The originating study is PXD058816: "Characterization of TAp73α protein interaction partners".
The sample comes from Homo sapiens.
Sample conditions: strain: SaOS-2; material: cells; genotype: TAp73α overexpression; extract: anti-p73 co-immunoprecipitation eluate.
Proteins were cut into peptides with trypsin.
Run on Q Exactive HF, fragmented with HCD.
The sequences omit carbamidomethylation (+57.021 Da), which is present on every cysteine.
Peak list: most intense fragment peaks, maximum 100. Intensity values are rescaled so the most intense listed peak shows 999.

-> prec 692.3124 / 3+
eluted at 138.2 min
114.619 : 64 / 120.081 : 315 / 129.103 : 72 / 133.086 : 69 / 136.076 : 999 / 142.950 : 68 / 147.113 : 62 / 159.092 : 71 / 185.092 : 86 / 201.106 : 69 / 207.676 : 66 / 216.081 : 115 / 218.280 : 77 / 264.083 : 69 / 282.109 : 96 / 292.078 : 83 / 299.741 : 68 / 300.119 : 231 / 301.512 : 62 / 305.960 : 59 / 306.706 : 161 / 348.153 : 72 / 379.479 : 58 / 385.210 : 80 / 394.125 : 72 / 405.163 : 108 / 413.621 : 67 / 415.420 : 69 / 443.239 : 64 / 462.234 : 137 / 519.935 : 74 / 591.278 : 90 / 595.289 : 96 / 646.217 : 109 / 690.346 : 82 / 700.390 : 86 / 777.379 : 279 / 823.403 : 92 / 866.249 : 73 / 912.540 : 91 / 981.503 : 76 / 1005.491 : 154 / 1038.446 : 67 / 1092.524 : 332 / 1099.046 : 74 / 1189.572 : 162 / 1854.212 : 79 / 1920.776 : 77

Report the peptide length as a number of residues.
17 amino acid residues.

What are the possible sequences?
CMINGFYPSDISVEWEK (almost certain)

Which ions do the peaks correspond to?
120.08 Imm-F
129.10 y1-18
136.08 Imm-Y
147.11 y1
159.09 Imm-W
185.09 int(PS)
264.08 a2
282.11 int(PSD-18)
292.08 b2
300.12 int(PSD)
348.15 int(YPS)
405.16 b3
462.23 y3
591.28 y4
595.29 y10(2+)
690.35 y5
777.38 y6
1005.49 y8
1092.52 y9
1189.57 y10

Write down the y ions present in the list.
y1, y3, y4, y5, y6, y8, y9 and y10.

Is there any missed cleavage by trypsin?
No missed cleavages.

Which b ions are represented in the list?
b2 and b3.